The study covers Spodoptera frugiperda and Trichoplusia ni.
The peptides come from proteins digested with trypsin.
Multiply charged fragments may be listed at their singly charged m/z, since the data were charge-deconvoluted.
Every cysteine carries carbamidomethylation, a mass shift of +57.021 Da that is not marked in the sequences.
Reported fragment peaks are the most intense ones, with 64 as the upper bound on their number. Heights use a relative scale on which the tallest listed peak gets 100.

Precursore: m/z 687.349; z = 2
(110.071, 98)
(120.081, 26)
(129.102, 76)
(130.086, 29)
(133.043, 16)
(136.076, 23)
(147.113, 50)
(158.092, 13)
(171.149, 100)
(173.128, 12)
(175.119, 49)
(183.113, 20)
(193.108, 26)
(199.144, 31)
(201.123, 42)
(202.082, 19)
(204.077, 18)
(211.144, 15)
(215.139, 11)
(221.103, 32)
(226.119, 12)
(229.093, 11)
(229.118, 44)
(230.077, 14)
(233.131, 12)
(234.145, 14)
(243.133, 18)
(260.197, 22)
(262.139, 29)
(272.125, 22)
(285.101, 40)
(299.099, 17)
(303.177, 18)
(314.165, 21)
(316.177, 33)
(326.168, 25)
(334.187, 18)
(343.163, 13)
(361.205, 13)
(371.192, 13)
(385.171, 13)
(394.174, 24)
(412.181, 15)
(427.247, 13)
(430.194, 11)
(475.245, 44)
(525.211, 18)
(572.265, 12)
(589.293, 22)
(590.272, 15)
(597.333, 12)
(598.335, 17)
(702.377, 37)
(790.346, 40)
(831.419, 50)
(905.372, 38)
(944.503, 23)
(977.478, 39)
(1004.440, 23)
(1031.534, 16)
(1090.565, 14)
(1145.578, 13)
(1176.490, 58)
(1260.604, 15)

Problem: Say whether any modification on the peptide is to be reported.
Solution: No, nothing to report.

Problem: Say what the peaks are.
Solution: y_1-H2O (129.10); y_1-NH3 (130.09); y_1 (147.11); a_2 (201.12); b_2 (229.12); y_2 (262.14); b_3 (343.16); y_3 (361.21); b_4-H2O (412.18); b_4 (430.19); y_4 (475.25); y_5-NH3 (572.27); y_5 (589.29); y_6 (702.38); y_7 (831.42); y_8 (944.50); y_9 (1031.53); y_10 (1145.58); y_11 (1260.60)

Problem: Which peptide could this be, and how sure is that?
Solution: IDNSLELNNVDK
Confidence: 99%